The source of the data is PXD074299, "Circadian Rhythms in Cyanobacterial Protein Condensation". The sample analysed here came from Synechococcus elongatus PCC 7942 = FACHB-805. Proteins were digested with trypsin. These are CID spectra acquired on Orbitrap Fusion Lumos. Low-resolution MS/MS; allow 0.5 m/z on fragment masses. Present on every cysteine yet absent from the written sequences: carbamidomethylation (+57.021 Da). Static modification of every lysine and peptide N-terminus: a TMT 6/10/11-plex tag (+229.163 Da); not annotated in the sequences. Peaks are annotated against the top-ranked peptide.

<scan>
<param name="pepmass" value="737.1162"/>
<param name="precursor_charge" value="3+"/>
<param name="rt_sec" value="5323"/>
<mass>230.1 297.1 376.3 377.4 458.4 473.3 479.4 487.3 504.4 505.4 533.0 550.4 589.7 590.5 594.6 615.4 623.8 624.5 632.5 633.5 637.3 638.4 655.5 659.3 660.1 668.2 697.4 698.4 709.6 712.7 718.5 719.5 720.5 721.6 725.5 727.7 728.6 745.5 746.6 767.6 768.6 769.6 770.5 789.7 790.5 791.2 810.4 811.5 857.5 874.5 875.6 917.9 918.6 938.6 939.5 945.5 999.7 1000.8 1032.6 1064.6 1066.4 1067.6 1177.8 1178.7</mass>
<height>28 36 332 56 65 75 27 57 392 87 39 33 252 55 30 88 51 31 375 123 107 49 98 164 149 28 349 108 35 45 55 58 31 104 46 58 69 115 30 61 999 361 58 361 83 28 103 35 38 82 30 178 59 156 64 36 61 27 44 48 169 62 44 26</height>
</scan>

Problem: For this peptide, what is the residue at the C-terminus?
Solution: Lysine, i.e. K.

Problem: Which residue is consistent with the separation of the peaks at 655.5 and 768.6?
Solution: The match is leucine or isoleucine (L/I): gap 113.1, residue mass 113.1.

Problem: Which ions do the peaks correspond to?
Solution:
y1 376.3
y1 M+1 377.4
y2-17 487.3
y2 504.4
y2 M+1 505.4
b8^2+ 533.0
b9^2+ 589.7
y3-17 615.4
y3 632.5
y3 M+1 633.5
y9^2+ 637.3
b4 655.5
y11^2+ 721.6
y4 745.5
y4 M+1 746.6
b5 768.6
b5 M+1 769.6
b13^2+ 789.7
y5-17 857.5
y5 874.5
y5 M+1 875.6
b15^2+ 917.9
b7-18 918.6
y6 945.5
y7 1032.6
b8 1064.6
b9 1177.8
b9 M+1 1178.7

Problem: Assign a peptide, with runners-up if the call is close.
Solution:
- AQLLIPAQLSAELQQK (0.99)

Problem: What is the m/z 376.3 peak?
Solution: m/z 376.3: y1, the last residue (K), charge 1+.

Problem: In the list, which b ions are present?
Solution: b4, b5, b8, b9, b13 and b15.

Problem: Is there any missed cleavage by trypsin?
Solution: There are none.

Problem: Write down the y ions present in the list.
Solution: y1, y2, y3, y4, y5, y6, y7, y9 and y11.